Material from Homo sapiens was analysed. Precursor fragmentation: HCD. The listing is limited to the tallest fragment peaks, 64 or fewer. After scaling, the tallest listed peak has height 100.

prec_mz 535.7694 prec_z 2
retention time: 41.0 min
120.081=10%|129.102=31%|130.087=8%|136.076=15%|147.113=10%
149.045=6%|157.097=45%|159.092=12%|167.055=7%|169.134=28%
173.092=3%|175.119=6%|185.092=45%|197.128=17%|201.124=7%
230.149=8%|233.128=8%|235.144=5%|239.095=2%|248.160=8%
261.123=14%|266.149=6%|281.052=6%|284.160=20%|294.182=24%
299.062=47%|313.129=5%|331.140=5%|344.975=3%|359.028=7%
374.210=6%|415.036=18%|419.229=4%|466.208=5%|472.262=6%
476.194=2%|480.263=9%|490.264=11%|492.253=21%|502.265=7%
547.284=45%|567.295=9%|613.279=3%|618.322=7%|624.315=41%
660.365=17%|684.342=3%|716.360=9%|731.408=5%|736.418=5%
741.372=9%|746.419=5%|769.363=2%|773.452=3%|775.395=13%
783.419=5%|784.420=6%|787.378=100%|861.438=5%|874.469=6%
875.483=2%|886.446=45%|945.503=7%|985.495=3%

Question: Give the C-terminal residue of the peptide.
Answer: K = lysine.

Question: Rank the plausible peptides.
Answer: SPVYGSWFK 99%

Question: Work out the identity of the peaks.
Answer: [(120.081, "F immonium"), (129.102, "y1-H2O"), (130.087, "y1-NH3"), (136.076, "Y immonium"), (147.113, "y1"), (157.097, "a2"), (159.092, "W immonium"), (169.134, "PV-CO internal"), (185.092, "b2"), (197.128, "PV internal"), (266.149, "b3-H2O"), (284.160, "b3"), (294.182, "y2"), (313.129, "GSW-H2O internal"), (331.140, "GSW internal"), (480.263, "y3"), (492.253, "y8^2"), (567.295, "y4"), (624.315, "y5"), (769.363, "y6-H2O"), (787.378, "y6"), (886.446, "y7")]

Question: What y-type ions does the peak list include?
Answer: y1, y2, y3, y4, y5, y6, y7 and y8.